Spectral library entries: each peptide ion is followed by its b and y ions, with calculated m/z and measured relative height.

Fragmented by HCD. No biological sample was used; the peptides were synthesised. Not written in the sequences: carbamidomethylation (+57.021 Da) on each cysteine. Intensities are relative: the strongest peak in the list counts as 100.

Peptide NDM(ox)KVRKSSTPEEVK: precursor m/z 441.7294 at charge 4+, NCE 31
147.113 26 y1
230.077 7 b2
246.181 44 y2
301.163 91 y5++
375.224 19 y3
420.884 3 b11+++
463.898 4 b12+++
488.256 6 b8++
504.266 39 y4
506.912 3 b13+++
512.280 12 y13+++
550.622 19 y14+++
582.296 26 b10++
601.319 100 y5
695.343 5 b12++
702.367 4 y6
759.865 7 b13++
760.377 4 b6

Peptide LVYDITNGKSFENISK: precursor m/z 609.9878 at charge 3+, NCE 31
147.113 10 y1
213.160 32 b2
234.145 19 y2
347.229 4 y3
461.272 5 y4
491.250 2 b4
505.269 2 y9++
562.291 5 y10++
590.314 3 y5
612.815 20 y11++
669.357 22 y12++
726.870 24 y13++
737.383 3 y6
808.402 100 y14++
824.415 12 y7
857.936 12 y15++
952.510 2 y8
1009.531 7 y9
1123.574 6 y10
1224.622 6 y11

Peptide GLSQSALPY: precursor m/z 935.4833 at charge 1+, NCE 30
171.113 16 b2
258.145 18 b3
279.134 100 y2
386.203 16 b4
392.218 31 y3
473.235 9 b5
544.273 65 b6
657.357 36 b7

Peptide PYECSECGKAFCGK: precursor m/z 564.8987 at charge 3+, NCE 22
147.113 3 y1
261.123 23 b2
364.165 2 y3
384.197 2 y7++
390.166 9 b3
464.212 9 y8++
511.233 2 y4
528.734 2 y9++
550.197 4 b4
572.250 7 y10++
582.270 6 y5
591.731 2 b10++
652.265 27 y11++
716.786 100 y12++
745.281 2 b12++
766.271 4 b6
798.318 61 y13++
927.418 2 y8

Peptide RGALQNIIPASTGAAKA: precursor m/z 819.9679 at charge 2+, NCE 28
218.150 26 y2
289.187 13 y3
360.224 3 y4
398.251 1 b4
417.246 8 y5
433.764 5 b8++
482.290 2 b9++
517.809 3 b10++
518.293 6 y6
526.310 2 b5
561.325 2 b11++
605.325 6 y7
640.353 7 b6
675.878 6 b14++
676.362 4 y8
711.397 3 b15++
753.437 13 b7
773.415 42 y9
775.444 4 b16++
866.521 100 b8
886.499 6 y10
1034.611 9 b10
1121.643 8 b11
1222.690 7 b12
1279.712 6 b13
1350.749 16 b14
1421.786 29 b15

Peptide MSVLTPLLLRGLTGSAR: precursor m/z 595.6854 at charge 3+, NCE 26
175.119 1 y1
219.080 19 b2
318.148 18 b3
431.232 5 b4
465.778 1 y9++
532.280 4 b5
578.862 2 y11++
627.388 98 y12++
677.912 95 y13++
734.454 100 y14++
783.988 55 y15++
827.504 55 y16++